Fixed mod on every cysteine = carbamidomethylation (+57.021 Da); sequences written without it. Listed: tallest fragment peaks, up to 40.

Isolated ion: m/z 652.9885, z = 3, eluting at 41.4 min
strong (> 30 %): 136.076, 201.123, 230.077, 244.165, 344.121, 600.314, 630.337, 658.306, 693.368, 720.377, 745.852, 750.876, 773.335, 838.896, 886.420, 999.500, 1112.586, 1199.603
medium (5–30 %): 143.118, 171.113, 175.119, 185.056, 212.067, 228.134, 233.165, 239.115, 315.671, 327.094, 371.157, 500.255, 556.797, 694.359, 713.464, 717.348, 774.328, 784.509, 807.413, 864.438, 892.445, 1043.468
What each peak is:
* 175.119 = y1 +R
* 658.306 = y5
* 773.335 = y6 +D
* 886.420 = y7 +I
* 999.500 = y8 +L
* 500.255 = y8^2+
* 1112.586 = y9 +L
* 556.797 = y9^2+
* 600.314 = y10^2+ +S
* 693.368 = y12^2+ +SV
* 750.876 = y13^2+ +D
* 807.413 = y14^2+ +L
* 864.438 = y15^2+ +N
* 230.077 = b2 +DN
* 344.121 = b3 +N
* 212.067 = b2-H2O
* 327.094 = b3-NH3
* 201.123 = int. SL
* 228.134 = int. NL
Call: DNNLDSVSLLIDHVCSR (near certain, 99%)
Calculated mass: 1955.9371 Da; Precursor mass error: +3.4 ppm; Explained intensity: 58%; Protein's organism: Homo sapiens; Residues the ladder does not order: D1-N2, S6-V7, H13-S16

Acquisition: Species sampled: Homo sapiens. Dissociation method: HCD.